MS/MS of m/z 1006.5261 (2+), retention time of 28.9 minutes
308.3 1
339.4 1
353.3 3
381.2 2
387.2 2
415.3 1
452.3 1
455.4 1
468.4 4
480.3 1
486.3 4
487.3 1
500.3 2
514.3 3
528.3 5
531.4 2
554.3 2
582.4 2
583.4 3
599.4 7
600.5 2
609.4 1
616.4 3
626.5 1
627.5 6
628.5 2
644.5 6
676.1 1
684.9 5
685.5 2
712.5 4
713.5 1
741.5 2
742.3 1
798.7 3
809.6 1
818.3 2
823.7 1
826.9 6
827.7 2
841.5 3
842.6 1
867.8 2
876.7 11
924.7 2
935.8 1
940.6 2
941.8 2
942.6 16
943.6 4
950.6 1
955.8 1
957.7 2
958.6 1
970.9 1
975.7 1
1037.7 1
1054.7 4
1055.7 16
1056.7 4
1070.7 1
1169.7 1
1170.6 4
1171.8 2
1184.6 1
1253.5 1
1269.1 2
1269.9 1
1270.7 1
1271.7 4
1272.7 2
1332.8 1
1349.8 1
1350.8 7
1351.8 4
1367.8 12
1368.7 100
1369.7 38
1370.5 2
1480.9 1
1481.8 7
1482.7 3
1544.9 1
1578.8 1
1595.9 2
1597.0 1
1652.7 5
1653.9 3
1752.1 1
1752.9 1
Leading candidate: LFVGNLPTDITEEDFK[+8.0142]R[+10.0083], probability 0.99
Mods: a heavy SILAC label on K16 and a heavy SILAC label on R17
Elemental formula: C78[13C]12H140N16[15N]6O29
Calculated monoisotopic mass: 2011.0381 Da
Mass error: -0.2 ppm
Explained intensity: 71%
Backbone bonds with an ion: 13 of 16
Organism: Mus musculus
Precursor neutral mass: 2011.038 Da
Order not fixed by the main ion series: L1-F2, F15-R17
Assigned peaks: 1368.7 y11 | 1369.7 y11+i | 942.6 y7 | 1055.7 y8 | 876.7 y15^2 | 1481.8 y12 | 1350.8 y11-18 | 627.5 b6-17 | 644.5 b6 | 826.9 y14^2 | 684.9 y11^2 | 528.3 y8^2 | 1170.6 y9 | 1271.7 y10 | 943.6 y7+i | 712.5 y5 | 468.4 y3 | 1056.7 y8+i | 841.5 y6 | 514.3 b5-17 | 583.4 y4 | 616.4 a6 | 1482.7 y12+i | 798.7 y13^2 | 741.5 b7 | 957.7 b9 | 531.4 b5 | 1272.7 y10+i | 628.5 b6-17+i | 958.6 b9+i | 1070.7 b10

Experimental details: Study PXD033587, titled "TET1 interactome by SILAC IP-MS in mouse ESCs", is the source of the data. Sample organism: Mus musculus. The study asks whether TET1 has catalytic activity-independent functions at bivalent genes in mouse embryonic stem cells by mapping its protein interactome. FLAG-tagged TET1 immunoprecipitates were compared with empty-vector immunoprecipitates by SILAC, in two label-swapped biological replicates. Conditions of this sample: material: embryonic stem cells; silac mix: empty vector IP (light) vs Tet1 FLAG IP (heavy). Proteins were cut into peptides with trypsin. Acquisition: CID on LTQ Orbitrap Velos. Expect fragment mass errors of up to 0.5 m/z.